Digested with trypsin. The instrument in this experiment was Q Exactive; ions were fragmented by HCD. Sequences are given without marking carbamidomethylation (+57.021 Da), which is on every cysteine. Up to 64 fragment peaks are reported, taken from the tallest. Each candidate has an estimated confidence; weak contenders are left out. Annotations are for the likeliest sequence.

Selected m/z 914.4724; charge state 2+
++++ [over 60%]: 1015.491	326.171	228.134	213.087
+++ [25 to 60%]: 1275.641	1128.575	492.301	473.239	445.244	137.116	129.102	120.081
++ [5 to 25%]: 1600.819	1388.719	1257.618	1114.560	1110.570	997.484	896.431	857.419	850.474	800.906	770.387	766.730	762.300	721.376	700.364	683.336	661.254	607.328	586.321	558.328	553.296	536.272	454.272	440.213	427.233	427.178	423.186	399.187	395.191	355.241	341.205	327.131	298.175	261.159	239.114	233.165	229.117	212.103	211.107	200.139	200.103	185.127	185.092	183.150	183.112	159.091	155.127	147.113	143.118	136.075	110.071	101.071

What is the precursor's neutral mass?
1826.930 Da, found by subtracting 1.00728 from the m/z and multiplying the difference by 2.

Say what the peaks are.
155.13 -> y1 +K(+8.01), 355.24 -> y3 +TV, 492.30 -> y4 +H, 607.33 -> y5 +D, 770.39 -> y6 +Y, 857.42 -> y7 +S, 1015.49 -> y9 +TG, 1128.58 -> y10 +I, 1275.64 -> y11 +F, 1388.72 -> y12 +L, 1600.82 -> y14 +PD, 800.91 -> y14(2+), 228.13 -> b2 +LN, 440.21 -> b4 +PD, 553.30 -> b5 +L, 700.36 -> b6 +F, 137.12 -> y1-18, 896.43 -> y8-18, 997.48 -> y9-18, 1110.57 -> y10-18, 211.11 -> b2-17, 423.19 -> b4-17, 536.27 -> b5-17, 683.34 -> b6-17, 200.14 -> a2, 185.09 -> PD-28 internal, 212.10 -> NP internal, 213.09 -> PD internal, 229.12 -> DL internal, 233.17 -> LF-28 internal, 239.11 -> HT internal, 261.16 -> LF internal, 326.17 -> PDL internal, 327.13 -> NPD internal, 473.24 -> PDLF internal, 586.32 -> PDLFI internal, 110.07 -> imm(H), 120.08 -> imm(F), 136.08 -> imm(Y)

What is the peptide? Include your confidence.
LNPDLFITGSYDHTVK(+8.01) [99%]

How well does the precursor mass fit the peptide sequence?
That is an error of +0.5 ppm, since the calculated m/z is 914.4720.